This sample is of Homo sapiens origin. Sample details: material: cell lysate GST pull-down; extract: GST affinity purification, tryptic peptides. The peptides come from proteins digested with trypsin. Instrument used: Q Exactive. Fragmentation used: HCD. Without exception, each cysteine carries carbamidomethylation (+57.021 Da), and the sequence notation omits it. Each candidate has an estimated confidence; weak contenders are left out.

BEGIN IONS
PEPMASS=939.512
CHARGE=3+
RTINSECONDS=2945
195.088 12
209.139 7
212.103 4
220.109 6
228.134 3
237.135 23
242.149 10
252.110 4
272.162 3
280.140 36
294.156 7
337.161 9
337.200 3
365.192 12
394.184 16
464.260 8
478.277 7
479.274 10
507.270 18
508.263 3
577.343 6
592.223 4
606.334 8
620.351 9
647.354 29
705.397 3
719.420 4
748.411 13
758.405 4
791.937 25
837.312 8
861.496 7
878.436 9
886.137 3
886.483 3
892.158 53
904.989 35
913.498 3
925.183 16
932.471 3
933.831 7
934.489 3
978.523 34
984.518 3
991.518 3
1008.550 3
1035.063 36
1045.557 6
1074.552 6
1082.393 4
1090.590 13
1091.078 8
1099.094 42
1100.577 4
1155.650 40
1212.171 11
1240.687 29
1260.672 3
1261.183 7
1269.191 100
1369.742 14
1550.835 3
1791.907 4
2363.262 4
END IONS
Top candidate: [+43.0058]-VHGGLLQIFPEGRPVVANIEPLFDR - 90%
Formula: C129H202N36O35 | Share of listed intensity explained: 78% | Bond coverage: 13 of 24 | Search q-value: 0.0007 | Species: Homo sapiens | Measured neutral mass: 2815.514 Da | Order not fixed by the main ion series: P10-E11, G12-R13, P14-V16, A17-E20, P21-R25
Fragment matches: {"195.088": "int. HG", "228.134": "int. NI", "242.149": "int. LQ", "252.110": "int. HGG", "280.140": "b2", "337.161": "b3", "365.192": "int. HGGL", "394.184": "b4", "479.274": "a5", "507.270": "b5", "620.351": "b6", "647.354": "y5", "748.411": "b7", "791.937": "y14^2", "861.496": "b8", "892.158": "y24^3", "904.989": "y16^2", "933.831": "precursor-NH3^3", "978.523": "y17^2", "1008.550": "b9", "1035.063": "y18^2", "1074.552": "y9", "1090.590": "y19-NH3^2", "1099.094": "y19^2", "1155.650": "y20^2", "1212.171": "y21^2", "1240.687": "y22^2", "1260.672": "y23-NH3^2", "1261.183": "y23-NH3^2 iso1", "1269.191": "y23^2", "1369.742": "y12", "2363.262": "b22-NH3"}